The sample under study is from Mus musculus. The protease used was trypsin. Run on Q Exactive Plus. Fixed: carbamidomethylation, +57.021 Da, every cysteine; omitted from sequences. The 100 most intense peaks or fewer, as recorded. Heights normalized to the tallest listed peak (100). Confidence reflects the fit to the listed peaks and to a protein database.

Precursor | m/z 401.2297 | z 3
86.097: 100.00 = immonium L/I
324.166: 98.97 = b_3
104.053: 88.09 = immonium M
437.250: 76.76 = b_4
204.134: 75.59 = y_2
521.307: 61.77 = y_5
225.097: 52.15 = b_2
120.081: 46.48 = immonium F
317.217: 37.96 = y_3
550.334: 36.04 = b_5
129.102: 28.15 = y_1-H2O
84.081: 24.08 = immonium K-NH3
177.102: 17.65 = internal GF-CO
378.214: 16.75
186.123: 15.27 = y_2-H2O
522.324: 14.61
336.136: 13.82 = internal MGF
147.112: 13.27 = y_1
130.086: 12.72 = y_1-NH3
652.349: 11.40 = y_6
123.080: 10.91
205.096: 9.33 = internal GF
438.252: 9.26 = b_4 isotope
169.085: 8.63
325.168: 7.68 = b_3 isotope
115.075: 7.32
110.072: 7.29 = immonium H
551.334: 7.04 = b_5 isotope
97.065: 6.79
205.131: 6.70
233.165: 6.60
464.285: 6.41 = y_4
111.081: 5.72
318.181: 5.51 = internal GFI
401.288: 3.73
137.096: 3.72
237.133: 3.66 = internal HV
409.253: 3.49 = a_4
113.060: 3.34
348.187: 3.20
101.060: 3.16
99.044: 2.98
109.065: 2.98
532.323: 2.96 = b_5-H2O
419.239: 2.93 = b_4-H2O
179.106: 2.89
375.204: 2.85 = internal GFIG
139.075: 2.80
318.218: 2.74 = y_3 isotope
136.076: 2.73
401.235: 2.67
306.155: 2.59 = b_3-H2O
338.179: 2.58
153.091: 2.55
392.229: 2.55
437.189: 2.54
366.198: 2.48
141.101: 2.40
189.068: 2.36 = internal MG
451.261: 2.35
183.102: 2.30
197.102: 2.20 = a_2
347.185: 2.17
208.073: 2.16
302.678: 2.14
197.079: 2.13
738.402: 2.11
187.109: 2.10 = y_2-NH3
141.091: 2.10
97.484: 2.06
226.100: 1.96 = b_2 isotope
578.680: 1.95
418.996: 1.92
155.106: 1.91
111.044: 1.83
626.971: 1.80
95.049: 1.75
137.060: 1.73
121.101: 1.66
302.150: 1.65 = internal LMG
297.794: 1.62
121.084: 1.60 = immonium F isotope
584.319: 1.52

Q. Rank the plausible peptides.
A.
- SHVLLMGFIGK - secure

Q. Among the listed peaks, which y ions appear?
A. y1, y2, y3, y4, y5 and y6.

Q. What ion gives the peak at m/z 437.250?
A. The peak at m/z 437.250 is the ion b_4, which here means the first 4 residues (SHVL), charge 1+.

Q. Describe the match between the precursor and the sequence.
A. The mass error is -1.4 ppm, as the calculated m/z is 401.2302.

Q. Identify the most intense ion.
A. m/z 86.097: immonium L/I, the immonium ion of leucine or isoleucine.